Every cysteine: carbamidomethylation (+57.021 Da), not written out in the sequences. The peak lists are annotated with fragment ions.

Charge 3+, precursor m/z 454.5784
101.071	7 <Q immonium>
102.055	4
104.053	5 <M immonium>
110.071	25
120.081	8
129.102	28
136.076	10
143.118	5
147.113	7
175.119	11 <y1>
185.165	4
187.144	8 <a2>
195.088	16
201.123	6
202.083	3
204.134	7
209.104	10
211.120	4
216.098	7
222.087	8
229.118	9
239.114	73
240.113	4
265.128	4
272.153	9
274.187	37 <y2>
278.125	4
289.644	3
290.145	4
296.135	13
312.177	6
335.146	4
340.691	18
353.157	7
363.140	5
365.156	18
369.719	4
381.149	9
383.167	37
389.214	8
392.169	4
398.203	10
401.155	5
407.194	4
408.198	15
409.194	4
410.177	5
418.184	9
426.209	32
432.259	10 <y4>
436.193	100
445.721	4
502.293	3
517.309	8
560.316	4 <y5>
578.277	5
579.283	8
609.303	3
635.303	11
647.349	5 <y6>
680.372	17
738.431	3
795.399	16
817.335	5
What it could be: {"TLKPSGMSQGTVR": 0.65, "anything else": 0.35}
Precursor neutral mass: 1360.713 Da

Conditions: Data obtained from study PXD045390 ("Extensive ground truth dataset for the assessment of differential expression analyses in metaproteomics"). FASP (pure cultures, matrix 1) or S-Trap (matrices 2, 3) lysis and tryptic digestion, C18 desalting; peptides mixed at defined ratios; 1 µg on 75 cm C18 nanoLC, 140 min gradient, Orbitrap Exploris 480 DDA top15. The proteins had been digested by trypsin. Spectra were recorded on Orbitrap Exploris 480 using HCD fragmentation.